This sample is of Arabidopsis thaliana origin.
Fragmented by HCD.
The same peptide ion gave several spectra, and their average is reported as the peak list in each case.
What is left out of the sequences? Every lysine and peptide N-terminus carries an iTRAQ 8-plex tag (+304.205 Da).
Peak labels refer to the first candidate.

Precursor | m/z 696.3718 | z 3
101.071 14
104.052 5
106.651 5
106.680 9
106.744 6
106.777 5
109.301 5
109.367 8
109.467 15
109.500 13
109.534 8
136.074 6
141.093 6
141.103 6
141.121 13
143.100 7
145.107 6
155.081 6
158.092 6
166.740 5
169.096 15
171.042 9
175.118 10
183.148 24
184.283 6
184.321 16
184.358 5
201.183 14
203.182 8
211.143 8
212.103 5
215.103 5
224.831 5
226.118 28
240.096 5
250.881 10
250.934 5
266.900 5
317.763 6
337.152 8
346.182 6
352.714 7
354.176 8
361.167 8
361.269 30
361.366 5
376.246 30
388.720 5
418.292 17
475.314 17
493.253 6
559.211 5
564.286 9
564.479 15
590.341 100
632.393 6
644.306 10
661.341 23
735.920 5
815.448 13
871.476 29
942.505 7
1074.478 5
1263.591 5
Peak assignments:
| m/z | ion |
|---|---|
| 101.071 | imm. Q |
| 104.052 | imm. M |
| 158.092 | y1-NH3 |
| 175.118 | y1 |
| 346.182 | y4 |
| 354.176 | internal-PQQ |
| 376.246 | b1 |
| 475.314 | b2 |
| 493.253 | y5 |
| 564.286 | y6 |
| 590.341 | b3 |
| 644.306 | y7-NH3 |
| 661.341 | y7 |
| 815.448 | b5 |
| 871.476 | y9 |
| 942.505 | y10 |
ID: AVDPQQAMAPIPAFGGGR
How sure: 99%
PTMs: only the fixed ones | Calculated monoisotopic mass: 2086.0936 Da | Intensity explained: 41% | Cleavages seen: 11 of 17 | Protein match: Small ribosomal subunit protein eS17z (RPS17A, P49205) | Taxon: Arabidopsis thaliana